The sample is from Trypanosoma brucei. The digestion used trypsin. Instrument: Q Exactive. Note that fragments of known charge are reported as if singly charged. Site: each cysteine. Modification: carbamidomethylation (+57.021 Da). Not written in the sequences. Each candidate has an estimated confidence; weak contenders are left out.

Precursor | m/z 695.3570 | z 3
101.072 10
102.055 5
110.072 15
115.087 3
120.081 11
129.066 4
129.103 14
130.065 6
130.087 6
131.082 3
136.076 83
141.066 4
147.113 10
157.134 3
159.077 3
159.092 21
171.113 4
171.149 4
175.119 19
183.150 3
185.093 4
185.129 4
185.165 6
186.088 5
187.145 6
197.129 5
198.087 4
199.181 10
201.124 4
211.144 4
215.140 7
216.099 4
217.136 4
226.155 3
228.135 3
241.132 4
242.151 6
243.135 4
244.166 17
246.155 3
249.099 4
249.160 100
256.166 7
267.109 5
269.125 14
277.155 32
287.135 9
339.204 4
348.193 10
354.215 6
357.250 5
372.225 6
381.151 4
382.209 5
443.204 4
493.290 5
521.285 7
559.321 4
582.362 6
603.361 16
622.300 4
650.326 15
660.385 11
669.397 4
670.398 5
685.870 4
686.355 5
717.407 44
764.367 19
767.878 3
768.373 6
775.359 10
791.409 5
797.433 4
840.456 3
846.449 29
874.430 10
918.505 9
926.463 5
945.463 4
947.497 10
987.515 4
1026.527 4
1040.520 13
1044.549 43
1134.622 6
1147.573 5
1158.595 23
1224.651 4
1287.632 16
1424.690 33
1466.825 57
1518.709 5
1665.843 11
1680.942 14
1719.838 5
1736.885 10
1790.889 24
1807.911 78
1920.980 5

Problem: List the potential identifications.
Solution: YIAALQHENPTEGGPFLAR [high]

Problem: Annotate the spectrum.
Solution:
ion	m/z
imm Q	101.072
imm E	102.055
imm H	110.072
imm F	120.081
imm Y	136.076
internal-IA-CO	157.134
y1	175.119
internal-IA	185.129
internal-LQ	242.151
y2	246.155
internal-HE-H2O	249.099
a2	249.160
internal-IAA	256.166
internal-HE	267.109
b2	277.155
b3	348.193
internal-HEN	381.151
y5	603.361
y6	660.385
y7	717.407
y14-H2O²⁺	767.878
y14-NH3²⁺	768.373
b7	797.433
y8	846.449
y9	947.497
b9	1040.520
y10	1044.549
y11	1158.595
y12	1287.632
b13	1424.690
y15	1665.843
y16-NH3	1719.838
y16	1736.885
y17-NH3	1790.889
y17	1807.911
y18	1920.980

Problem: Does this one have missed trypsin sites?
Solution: It has none.

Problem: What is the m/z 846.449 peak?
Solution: m/z 846.449 is identified as y8, representing the last 8 residues (EGGPFLAR), charge 1+.

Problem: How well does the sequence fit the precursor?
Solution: Calculation gives m/z 695.3568, hence an error of +0.2 ppm.